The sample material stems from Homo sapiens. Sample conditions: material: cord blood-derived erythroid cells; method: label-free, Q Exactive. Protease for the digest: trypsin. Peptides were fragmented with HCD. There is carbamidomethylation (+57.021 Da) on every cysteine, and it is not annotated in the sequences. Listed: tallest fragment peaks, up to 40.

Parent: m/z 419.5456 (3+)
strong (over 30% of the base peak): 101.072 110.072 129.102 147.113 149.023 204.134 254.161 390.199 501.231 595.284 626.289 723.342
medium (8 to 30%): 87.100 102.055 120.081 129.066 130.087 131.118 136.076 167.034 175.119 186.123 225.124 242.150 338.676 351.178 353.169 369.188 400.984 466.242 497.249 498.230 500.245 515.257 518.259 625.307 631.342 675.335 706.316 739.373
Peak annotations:
  147.113 y1
  204.134 y2
  390.199 y4
  518.259 y5
  631.342 y6
  254.161 b2
  369.188 b3
  498.230 b4
  626.289 b5
  739.373 b6
  129.102 y1-H2O
  130.087 y1-NH3
  186.123 y2-H2O
  500.245 y5-H2O
  501.231 y5-NH3
  351.178 b3-H2O
  101.072 Q immonium
  102.055 E immonium
Potential peptides:
1) RPDQ(+0.98)QLQGEGK, probability 65%
2) RPDQQ(+0.98)LQGEGK, probability 30%
These differ only in where the modification sits.
Protein: SERPINE1 mRNA-binding protein 1 (SERBP1, Q8NC51)
Protein positions: 112-122
Protein's organism: Homo sapiens